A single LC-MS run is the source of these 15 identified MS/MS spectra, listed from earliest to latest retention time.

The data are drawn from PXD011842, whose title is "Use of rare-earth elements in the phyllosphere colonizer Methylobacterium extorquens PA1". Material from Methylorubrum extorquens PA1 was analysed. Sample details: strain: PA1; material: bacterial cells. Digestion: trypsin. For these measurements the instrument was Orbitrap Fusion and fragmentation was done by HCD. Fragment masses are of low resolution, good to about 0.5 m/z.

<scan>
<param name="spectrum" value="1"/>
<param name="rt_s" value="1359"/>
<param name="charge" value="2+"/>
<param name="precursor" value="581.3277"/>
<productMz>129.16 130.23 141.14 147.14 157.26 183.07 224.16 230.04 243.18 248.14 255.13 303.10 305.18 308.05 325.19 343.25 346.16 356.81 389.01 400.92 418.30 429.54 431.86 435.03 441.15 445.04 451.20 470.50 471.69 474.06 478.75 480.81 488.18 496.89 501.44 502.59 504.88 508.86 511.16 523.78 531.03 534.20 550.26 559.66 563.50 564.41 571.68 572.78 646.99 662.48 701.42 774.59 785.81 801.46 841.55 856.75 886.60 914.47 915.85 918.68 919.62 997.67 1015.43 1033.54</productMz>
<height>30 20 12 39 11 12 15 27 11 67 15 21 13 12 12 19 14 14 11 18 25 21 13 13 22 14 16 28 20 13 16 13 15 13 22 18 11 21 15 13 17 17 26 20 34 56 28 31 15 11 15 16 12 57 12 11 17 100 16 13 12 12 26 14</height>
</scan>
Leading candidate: TRTEIEAITK (strong, 95%)
Mods: none
Calculated monoisotopic mass: 1160.6401 Da
Error: +0.6 ppm
Matched intensity: 28%
Precursor neutral mass: 1160.641 Da
Annotation: [(147.14, "y1"), (248.14, "y2"), (343.25, "y3-H2O"), (488.18, "b4"), (531.03, "y9 2+"), (572.78, "parent-H2O 2+"), (801.46, "b7"), (914.47, "b8"), (1015.43, "b9")]

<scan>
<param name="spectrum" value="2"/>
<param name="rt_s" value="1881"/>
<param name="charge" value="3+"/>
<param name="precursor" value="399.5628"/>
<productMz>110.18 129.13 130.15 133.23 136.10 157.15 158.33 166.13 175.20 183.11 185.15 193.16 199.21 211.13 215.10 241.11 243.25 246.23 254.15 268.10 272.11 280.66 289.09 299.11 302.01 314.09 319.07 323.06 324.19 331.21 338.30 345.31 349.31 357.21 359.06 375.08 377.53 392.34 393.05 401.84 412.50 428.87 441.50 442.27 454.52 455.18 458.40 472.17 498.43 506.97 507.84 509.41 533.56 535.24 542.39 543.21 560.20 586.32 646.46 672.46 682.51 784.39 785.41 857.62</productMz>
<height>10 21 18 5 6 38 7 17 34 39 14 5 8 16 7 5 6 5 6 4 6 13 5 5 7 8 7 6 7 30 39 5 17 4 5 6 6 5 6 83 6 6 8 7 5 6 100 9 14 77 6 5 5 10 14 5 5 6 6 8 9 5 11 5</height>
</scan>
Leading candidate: LAPLLENDRR (very strong, 99%)
Mods: none
Calculated monoisotopic mass: 1195.6673 Da
Error: -0.6 ppm
Matched intensity: 55%
Source protein: Maltokinase (treS, A0A1S1P8L9)
Precursor neutral mass: 1195.667 Da
Annotation: [(157.15, "a2 or y1-H2O"), (166.13, "y2 2+"), (175.20, "y1"), (185.15, "b2"), (254.15, "a3"), (280.66, "y4 2+"), (331.21, "y2"), (338.30, "y8 3+"), (345.31, "y5 2+"), (401.84, "y6 2+"), (458.40, "y7 2+"), (506.97, "y8 2+"), (542.39, "y9 2+ or y4-H2O"), (560.20, "y4"), (785.41, "y6-NH3")]

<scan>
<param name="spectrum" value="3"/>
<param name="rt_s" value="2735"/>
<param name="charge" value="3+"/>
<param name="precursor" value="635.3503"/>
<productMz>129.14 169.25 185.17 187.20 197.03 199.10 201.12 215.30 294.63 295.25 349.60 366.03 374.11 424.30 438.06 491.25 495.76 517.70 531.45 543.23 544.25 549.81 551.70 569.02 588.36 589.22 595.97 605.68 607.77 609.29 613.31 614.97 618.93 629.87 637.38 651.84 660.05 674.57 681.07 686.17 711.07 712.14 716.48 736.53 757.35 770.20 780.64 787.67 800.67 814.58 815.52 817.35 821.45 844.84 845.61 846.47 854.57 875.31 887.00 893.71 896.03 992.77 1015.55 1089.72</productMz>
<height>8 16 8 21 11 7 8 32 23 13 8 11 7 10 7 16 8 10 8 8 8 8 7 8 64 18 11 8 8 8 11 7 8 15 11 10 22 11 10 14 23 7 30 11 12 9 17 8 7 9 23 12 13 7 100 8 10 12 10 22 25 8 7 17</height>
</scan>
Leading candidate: ITGPDGRPVPVVGAPSASAR (very strong, 99%)
Mods: none
Calculated monoisotopic mass: 1903.0276 Da
Error: +0.8 ppm
Matched intensity: 45%
Precursor neutral mass: 1903.029 Da
Annotation: [(187.20, "a2"), (215.30, "b2"), (491.25, "y5"), (495.76, "b10 2+"), (588.36, "y6"), (589.22, "y6 13C"), (711.07, "y15 2+"), (716.48, "y8"), (815.52, "y9"), (817.35, "y17 2+"), (845.61, "y18 2+"), (893.71, "b9"), (896.03, "y19 2+"), (1089.72, "b11")]

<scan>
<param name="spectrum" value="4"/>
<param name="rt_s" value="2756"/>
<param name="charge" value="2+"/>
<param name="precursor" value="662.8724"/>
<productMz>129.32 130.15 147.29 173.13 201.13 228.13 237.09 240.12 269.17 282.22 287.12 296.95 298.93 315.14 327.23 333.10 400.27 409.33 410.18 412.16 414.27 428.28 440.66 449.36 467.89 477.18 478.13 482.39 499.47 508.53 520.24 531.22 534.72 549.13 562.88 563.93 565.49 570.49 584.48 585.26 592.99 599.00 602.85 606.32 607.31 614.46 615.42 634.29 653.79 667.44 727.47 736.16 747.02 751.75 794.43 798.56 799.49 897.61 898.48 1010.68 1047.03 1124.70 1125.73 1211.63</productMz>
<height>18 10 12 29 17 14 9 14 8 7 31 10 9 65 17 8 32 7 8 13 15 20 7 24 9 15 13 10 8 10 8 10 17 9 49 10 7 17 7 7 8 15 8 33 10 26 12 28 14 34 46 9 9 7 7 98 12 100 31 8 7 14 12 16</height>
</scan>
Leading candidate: LSGGIVAIHSGWK (very strong, 99%)
Mods: none
Calculated monoisotopic mass: 1323.7299 Da
Error: +0.2 ppm
Matched intensity: 62%
Source protein: Ubiquinone/menaquinone biosynthesis C-methyltransferase UbiE (ubiE, A0AAX3WED8)
Precursor neutral mass: 1323.730 Da
Annotation: [(147.29, "y1"), (173.13, "a2"), (201.13, "b2"), (240.12, "b3-H2O"), (287.12, "a4"), (315.14, "b4"), (333.10, "y2"), (410.18, "b5-H2O"), (428.28, "b5"), (449.36, "y8 2+"), (477.18, "y4"), (499.47, "a6"), (562.88, "y11 2+"), (606.32, "y12 2+"), (614.46, "y5"), (615.42, "y5 13C"), (653.79, "parent-H2O 2+"), (727.47, "y6"), (798.56, "y7"), (799.49, "y7 13C"), (897.61, "y8"), (898.48, "y8 13C"), (1010.68, "y9"), (1124.70, "y11"), (1125.73, "y11 13C"), (1211.63, "y12")]

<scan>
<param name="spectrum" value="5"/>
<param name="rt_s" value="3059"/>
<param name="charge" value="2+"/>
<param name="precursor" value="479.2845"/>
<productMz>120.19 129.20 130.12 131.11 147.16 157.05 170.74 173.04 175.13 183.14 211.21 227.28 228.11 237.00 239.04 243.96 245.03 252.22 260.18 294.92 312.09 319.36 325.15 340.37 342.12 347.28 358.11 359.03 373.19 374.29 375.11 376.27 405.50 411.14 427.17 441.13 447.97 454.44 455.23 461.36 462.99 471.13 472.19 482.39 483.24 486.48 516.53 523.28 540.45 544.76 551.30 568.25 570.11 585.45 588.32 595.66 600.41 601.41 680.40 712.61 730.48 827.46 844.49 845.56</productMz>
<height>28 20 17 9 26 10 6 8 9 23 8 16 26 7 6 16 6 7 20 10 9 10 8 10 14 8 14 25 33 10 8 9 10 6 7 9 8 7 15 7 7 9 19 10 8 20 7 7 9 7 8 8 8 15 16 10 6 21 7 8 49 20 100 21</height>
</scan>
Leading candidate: INEDILLK (very strong, 99%)
Mods: none
Calculated monoisotopic mass: 956.5542 Da
Error: +0.2 ppm
Matched intensity: 48%
Precursor neutral mass: 956.554 Da
Annotation: [(129.20, "y1-H2O"), (147.16, "y1"), (211.21, "b2-NH3"), (228.11, "b2"), (243.96, "y4 2+"), (260.18, "y2"), (373.19, "y3"), (374.29, "y3 13C"), (455.23, "b4-NH3"), (472.19, "b4"), (486.48, "y4"), (568.25, "b5-NH3"), (601.41, "y5"), (680.40, "b6-H2O"), (730.48, "y6"), (827.46, "y7-NH3"), (844.49, "y7"), (845.56, "y7 13C")]

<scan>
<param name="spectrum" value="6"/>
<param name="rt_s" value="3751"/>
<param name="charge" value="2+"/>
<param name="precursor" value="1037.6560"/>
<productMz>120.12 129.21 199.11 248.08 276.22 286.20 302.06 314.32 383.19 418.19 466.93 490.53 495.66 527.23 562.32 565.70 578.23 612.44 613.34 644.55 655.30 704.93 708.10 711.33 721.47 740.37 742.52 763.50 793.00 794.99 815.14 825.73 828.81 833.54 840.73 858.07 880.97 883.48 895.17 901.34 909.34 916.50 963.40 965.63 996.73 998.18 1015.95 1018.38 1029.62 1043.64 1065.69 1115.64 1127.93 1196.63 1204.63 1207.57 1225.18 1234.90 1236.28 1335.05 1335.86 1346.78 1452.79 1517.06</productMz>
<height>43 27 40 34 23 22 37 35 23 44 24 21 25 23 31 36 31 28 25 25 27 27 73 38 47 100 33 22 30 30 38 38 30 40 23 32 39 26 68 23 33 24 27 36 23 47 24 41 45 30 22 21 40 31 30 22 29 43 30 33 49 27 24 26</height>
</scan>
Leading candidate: LLAEGKKPIQGVPVLLGITK (strong, 90%)
Mods: none
Calculated monoisotopic mass: 2073.2925 Da
Error: +2.4 ppm
Matched intensity: 16%
Source protein: DNA-directed RNA polymerase subunit beta' (rpoC, A9W8N9)
Precursor neutral mass: 2073.297 Da
Annotation: [(199.11, "a2"), (248.08, "y2"), (418.19, "y4"), (612.44, "b6"), (644.55, "y6"), (740.37, "b7"), (840.73, "y8"), (996.73, "y10"), (1335.05, "y13")]

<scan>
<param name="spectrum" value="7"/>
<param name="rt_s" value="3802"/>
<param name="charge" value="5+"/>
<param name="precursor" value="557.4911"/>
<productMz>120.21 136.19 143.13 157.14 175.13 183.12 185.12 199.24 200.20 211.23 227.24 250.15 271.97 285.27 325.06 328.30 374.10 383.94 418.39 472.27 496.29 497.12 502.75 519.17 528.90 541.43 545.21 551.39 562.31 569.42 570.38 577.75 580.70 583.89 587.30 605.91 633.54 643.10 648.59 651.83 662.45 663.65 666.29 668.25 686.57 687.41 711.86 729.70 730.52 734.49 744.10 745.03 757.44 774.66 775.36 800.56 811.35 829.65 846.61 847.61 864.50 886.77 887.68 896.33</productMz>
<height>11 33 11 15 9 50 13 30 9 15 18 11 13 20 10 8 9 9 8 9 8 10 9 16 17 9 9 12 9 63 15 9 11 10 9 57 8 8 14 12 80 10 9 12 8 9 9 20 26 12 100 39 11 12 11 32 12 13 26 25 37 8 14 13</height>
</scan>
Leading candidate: AAADHLLEHHDIYIQPINYPTVPR (strong, 90%)
Mods: none
Calculated monoisotopic mass: 2782.4191 Da
Error: +0.0 ppm
Matched intensity: 44%
Precursor neutral mass: 2782.419 Da
Annotation: [(136.19, "imm Y"), (143.13, "b2"), (157.14, "y1-H2O"), (175.13, "y1"), (271.97, "y2"), (472.27, "y4"), (551.39, "y5-H2O or a6"), (569.42, "y5"), (570.38, "y5 13C"), (605.91, "b11 2+"), (662.45, "b12 2+"), (744.10, "b13 2+"), (800.56, "b14 2+"), (846.61, "y7"), (864.50, "b15 2+")]

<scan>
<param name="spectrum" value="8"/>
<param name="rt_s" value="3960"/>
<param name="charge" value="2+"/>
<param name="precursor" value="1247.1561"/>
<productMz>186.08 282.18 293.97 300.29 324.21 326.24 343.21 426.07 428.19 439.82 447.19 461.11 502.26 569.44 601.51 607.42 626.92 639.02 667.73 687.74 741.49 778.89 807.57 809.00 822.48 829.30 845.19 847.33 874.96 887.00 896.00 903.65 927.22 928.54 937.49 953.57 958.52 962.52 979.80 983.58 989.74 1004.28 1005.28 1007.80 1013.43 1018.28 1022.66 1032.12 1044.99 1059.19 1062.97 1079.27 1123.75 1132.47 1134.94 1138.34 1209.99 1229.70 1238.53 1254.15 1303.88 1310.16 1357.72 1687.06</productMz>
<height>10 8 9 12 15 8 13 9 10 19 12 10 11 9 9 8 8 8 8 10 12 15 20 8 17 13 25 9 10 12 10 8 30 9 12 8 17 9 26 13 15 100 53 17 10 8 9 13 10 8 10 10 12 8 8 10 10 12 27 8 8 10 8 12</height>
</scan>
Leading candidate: HADIGISLPGTGESPSAPVFIDGKK (strong, 90%)
Mods: none
Calculated monoisotopic mass: 2492.2911 Da
Error: +2.6 ppm
Matched intensity: 12%
Source protein: 4-hydroxy-3-methylbut-2-en-1-yl diphosphate synthase (flavodoxin) (ispG, A0A2N9AUL0)
Precursor neutral mass: 2492.298 Da
Annotation: [(324.21, "b3"), (447.19, "y4"), (607.42, "b6"), (807.57, "b8"), (903.65, "y8"), (1238.53, "parent-H2O 2+"), (1357.72, "y13-NH3"), (1687.06, "y17")]

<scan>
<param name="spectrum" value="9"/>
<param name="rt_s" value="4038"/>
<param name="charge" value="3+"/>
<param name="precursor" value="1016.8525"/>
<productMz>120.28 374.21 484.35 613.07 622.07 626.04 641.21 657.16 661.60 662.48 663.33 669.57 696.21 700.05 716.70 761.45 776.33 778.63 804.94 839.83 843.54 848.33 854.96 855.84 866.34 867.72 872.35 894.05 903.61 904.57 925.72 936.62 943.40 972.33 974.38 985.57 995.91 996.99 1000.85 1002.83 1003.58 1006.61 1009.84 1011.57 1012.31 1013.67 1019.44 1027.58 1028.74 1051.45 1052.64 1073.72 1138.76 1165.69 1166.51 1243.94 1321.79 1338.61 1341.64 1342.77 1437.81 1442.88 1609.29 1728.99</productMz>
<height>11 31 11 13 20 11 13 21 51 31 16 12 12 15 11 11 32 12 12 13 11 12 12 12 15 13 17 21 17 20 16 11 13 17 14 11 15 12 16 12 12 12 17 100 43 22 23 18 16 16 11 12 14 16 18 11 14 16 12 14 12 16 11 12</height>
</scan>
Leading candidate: VLFEGRPLDGASVVATDGVNFKSEADQAR (strong, 90%)
Mods: none
Calculated monoisotopic mass: 3047.5312 Da
Error: +1.5 ppm
Matched intensity: 35%
Precursor neutral mass: 3047.536 Da
Annotation: [(120.28, "imm F"), (374.21, "y3"), (622.07, "b12 2+"), (661.60, "y12 2+"), (776.33, "y7"), (804.94, "y15 2+"), (904.57, "y8"), (1011.57, "y20 2+"), (1027.58, "b9"), (1051.45, "y9"), (1052.64, "y9 13C"), (1165.69, "y10"), (1321.79, "y12"), (1338.61, "b26 2+"), (1341.64, "b13"), (1437.81, "b28 2+")]

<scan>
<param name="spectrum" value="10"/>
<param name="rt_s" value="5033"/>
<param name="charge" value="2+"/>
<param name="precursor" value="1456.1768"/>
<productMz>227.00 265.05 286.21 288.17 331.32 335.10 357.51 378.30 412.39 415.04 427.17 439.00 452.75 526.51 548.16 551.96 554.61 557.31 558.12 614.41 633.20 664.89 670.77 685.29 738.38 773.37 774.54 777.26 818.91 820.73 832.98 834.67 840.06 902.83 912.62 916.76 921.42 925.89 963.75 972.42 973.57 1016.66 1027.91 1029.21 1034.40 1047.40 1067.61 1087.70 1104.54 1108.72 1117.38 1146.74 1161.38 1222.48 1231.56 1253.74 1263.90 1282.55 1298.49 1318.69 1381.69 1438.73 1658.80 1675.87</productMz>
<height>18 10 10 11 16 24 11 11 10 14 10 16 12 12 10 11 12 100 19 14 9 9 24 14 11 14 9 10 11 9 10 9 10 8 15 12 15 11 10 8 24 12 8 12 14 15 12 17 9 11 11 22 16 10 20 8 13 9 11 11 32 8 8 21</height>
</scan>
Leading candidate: SAGTATDTTDLDSFFSAHLAETDPEIAK (strong, 90%)
Mods: none
Calculated monoisotopic mass: 2910.3407 Da
Error: -0.6 ppm
Matched intensity: 30%
Source protein: Serine hydroxymethyltransferase (glyA, A9VYW6)
Precursor neutral mass: 2910.339 Da
Annotation: [(331.32, "y3"), (557.31, "y5"), (558.12, "y5 13C"), (773.37, "y7"), (774.54, "y7 13C"), (921.42, "b10"), (973.57, "y9"), (1034.40, "b11"), (1381.69, "y13"), (1658.80, "y15-NH3"), (1675.87, "y15")]

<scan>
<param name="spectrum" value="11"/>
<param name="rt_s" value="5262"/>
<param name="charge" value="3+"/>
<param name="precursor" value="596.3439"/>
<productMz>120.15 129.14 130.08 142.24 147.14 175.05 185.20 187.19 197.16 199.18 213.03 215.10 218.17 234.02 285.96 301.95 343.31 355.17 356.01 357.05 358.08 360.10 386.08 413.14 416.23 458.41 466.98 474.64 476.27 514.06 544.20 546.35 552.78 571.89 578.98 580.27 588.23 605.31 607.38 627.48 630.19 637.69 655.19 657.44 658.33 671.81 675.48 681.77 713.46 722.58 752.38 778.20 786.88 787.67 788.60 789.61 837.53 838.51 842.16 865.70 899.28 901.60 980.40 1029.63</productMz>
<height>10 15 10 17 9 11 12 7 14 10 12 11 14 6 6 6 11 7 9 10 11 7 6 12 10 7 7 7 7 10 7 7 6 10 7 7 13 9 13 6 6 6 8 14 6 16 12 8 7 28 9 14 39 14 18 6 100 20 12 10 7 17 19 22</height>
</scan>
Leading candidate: ITETEALKLIEQSLAK (very strong, 99%)
Mods: none
Calculated monoisotopic mass: 1786.0088 Da
Error: +0.6 ppm
Matched intensity: 49%
Source protein: CarD family transcriptional regulator (BK022_12415, A0A1S1P0B5)
Precursor neutral mass: 1786.010 Da
Annotation: [(129.14, "y1-H2O"), (147.14, "y1"), (187.19, "a2"), (197.16, "b2-H2O"), (215.10, "b2"), (218.17, "y2"), (546.35, "y5"), (571.89, "y10 2+"), (607.38, "y11 2+"), (627.48, "b6-H2O"), (657.44, "y6-H2O"), (671.81, "y12 2+"), (675.48, "y6"), (713.46, "y13-H2O 2+"), (722.58, "y13 2+"), (786.88, "y14 2+"), (788.60, "y7"), (789.61, "y7 13C"), (837.53, "y15 2+"), (901.60, "y8"), (1029.63, "y9")]

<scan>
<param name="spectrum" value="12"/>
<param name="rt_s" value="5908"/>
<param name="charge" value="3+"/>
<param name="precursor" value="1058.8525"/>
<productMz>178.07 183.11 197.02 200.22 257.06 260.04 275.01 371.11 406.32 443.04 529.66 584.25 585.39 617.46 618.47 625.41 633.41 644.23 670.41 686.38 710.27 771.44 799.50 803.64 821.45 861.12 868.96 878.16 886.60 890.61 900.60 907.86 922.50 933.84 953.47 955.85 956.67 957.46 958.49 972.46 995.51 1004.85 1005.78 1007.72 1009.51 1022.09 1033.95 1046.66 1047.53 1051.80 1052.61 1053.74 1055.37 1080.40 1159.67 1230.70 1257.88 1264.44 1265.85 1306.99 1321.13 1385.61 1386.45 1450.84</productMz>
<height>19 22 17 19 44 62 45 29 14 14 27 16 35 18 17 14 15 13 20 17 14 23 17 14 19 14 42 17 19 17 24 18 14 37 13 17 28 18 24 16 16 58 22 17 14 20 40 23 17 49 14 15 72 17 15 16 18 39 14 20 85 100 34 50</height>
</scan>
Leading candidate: TRDIVGEGQTPISTGEMGDAILRELEMQAG (strong, 90%)
Mods: none
Calculated monoisotopic mass: 3173.5333 Da
Error: +0.8 ppm
Matched intensity: 40%
Source protein: 3-isopropylmalate dehydrogenase (leuB, A0AAX3WA53)
Precursor neutral mass: 3173.536 Da
Annotation: [(257.06, "y3-H2O"), (275.01, "y3"), (406.32, "y4"), (529.66, "b10 2+"), (585.39, "b5"), (771.44, "b7"), (821.45, "b16 2+"), (878.16, "b17-H2O 2+"), (933.84, "y8"), (956.67, "b9"), (1033.95, "b29 3+"), (1046.66, "y9"), (1047.53, "y9 13C"), (1159.67, "y10"), (1230.70, "y11"), (1264.44, "b24 2+"), (1321.13, "b25 2+"), (1385.61, "b26 2+"), (1450.84, "b27 2+")]

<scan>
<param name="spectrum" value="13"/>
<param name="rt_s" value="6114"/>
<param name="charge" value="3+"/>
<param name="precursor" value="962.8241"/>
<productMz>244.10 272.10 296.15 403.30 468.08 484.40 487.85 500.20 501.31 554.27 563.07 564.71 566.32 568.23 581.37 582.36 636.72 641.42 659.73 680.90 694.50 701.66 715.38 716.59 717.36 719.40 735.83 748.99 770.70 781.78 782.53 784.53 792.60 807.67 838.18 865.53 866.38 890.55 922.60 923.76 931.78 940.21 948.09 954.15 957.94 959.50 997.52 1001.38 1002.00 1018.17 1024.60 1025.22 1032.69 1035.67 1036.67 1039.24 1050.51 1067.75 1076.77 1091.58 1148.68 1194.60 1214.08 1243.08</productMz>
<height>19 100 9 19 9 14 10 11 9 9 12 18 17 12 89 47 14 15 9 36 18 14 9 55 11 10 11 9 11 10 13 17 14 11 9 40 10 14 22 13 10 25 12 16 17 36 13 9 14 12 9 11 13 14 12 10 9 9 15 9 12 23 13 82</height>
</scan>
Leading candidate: DGVMPPTLNLDNPSVETAIDLIPHEAK (strong, 90%)
Mods: none
Calculated monoisotopic mass: 2885.4481 Da
Error: +0.8 ppm
Matched intensity: 33%
Precursor neutral mass: 2885.450 Da
Annotation: [(272.10, "b3"), (403.30, "b4"), (484.40, "y4"), (500.20, "b5"), (581.37, "y5"), (694.50, "y6"), (807.67, "y7"), (922.60, "y8"), (923.76, "y8 13C"), (1035.67, "y9"), (1243.08, "y23 2+")]

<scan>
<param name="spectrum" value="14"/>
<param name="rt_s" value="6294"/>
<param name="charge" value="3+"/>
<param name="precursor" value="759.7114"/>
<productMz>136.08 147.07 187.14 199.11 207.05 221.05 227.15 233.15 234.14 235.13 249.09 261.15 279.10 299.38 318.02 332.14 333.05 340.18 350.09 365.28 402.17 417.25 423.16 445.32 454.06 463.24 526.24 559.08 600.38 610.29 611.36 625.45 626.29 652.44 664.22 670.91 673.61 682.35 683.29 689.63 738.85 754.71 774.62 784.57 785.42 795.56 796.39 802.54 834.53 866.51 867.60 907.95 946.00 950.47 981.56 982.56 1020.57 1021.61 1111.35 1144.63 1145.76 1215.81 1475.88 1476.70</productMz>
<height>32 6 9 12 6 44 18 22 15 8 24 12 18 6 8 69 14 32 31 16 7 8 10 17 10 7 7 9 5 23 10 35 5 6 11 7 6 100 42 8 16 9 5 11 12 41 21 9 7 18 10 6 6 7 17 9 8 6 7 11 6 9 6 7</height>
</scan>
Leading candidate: TFTLPELPYAYDALGPYMSK (very strong, 99%)
Mods: none
Calculated monoisotopic mass: 2276.1075 Da
Error: +2.1 ppm
Matched intensity: 61%
Source protein: Superoxide dismutase (sodB, A0A1S1P2J3)
Precursor neutral mass: 2276.112 Da
Annotation: [(136.08, "imm Y"), (147.07, "y1"), (221.05, "a2"), (249.09, "b2"), (332.14, "b3-H2O"), (350.09, "b3"), (365.28, "y3"), (445.32, "b4-H2O"), (463.24, "b4"), (625.45, "y5"), (626.29, "y5 13C"), (682.35, "y6"), (683.29, "y6 13C"), (689.63, "b6 or y12 2+"), (784.57, "b7-H2O"), (795.56, "y7"), (796.39, "y7 13C"), (802.54, "b7"), (866.51, "y8"), (867.60, "y8 13C"), (907.95, "y16 2+"), (981.56, "y9"), (982.56, "y9 13C"), (1144.63, "y10"), (1145.76, "y10 13C"), (1215.81, "y11"), (1475.88, "y13")]

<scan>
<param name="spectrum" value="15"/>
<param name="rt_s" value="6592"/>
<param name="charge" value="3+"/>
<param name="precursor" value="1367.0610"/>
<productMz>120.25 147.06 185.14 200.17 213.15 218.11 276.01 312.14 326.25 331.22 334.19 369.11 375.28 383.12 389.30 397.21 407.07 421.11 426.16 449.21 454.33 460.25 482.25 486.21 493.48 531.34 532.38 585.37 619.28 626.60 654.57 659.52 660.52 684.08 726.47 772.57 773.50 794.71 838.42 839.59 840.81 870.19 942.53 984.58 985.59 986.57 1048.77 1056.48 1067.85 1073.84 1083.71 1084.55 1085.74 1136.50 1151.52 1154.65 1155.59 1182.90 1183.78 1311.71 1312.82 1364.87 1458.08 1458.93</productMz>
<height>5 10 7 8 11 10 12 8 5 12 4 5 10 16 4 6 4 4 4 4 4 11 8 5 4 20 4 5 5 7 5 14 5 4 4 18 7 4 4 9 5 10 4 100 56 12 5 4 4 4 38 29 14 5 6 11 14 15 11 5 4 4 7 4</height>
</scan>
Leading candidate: VIVAVNKDEDAPIFQVADYGLVGDLFQVVPDLQAEIAK (very strong, 99%)
Mods: none
Calculated monoisotopic mass: 4098.1565 Da
Error: +1.1 ppm
Matched intensity: 70%
Precursor neutral mass: 4098.161 Da
Annotation: [(120.25, "imm F"), (147.06, "y1"), (185.14, "a2"), (200.17, "y2-H2O"), (213.15, "b2"), (218.11, "y2"), (312.14, "b3"), (331.22, "y3"), (383.12, "b4"), (454.33, "a5"), (460.25, "y4"), (482.25, "b5"), (531.34, "y5"), (532.38, "y5 13C"), (626.60, "b12 2+"), (659.52, "y6"), (660.52, "y6 13C"), (772.57, "y7"), (773.50, "y7 13C"), (839.59, "b8"), (870.19, "b16 2+"), (984.58, "y9"), (985.59, "y9 13C"), (1083.71, "y10"), (1084.55, "y10 13C"), (1154.65, "b11"), (1182.90, "y11"), (1183.78, "y11 13C"), (1364.87, "b13")]